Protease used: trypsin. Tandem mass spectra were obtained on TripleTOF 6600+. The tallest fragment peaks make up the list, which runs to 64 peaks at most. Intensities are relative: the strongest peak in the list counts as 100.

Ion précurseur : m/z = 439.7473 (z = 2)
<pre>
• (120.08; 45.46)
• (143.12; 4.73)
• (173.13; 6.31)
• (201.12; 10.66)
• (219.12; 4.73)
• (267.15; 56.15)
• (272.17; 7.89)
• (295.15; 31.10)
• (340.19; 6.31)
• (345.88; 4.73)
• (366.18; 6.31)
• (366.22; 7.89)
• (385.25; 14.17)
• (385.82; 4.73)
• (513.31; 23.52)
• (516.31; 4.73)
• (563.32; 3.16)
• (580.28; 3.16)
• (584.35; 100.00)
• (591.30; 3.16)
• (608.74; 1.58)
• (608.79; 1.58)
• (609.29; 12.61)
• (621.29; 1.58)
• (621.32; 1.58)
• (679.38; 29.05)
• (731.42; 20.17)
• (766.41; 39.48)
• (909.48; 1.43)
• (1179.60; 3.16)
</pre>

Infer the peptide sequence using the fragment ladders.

Charge 2+ and m/z 439.7473 put the neutral mass of the precursor at 877.480 Da.

y series | from C-terminus | start H2O + H+ (19.018):
y2 272.17: +253.15 = a gap that may be P + R (this step gives no order)
y3 385.25: +113.08 = L/I
y4 513.31: +128.06 = Q
y5 584.35: +71.04 = A
y6 731.42: +147.07 = F
Last y ion to MH+: 147.07 = F

For the b series, read from the N-terminus and start from a proton (1.007):
b2 295.15: +294.14 = perhaps F + F
b3 366.18: +71.03 = A

These steps get as far as FFAQL(253.15 Da), leaving the gaps open. L stands for leucine or isoleucine, which have the same mass.

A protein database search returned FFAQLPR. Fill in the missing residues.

253.15 Da is PR, whose residues add up to 253.154.
Whole peptide: calculated 877.481 Da, measured 877.480.

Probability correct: 99%
Fragment ions: y2 272.17 | y3 385.25 | y4 513.31 | y5 584.35 | y6 731.42 | b2 295.15 | b3 366.18 | a2 267.15 | immonium F 120.08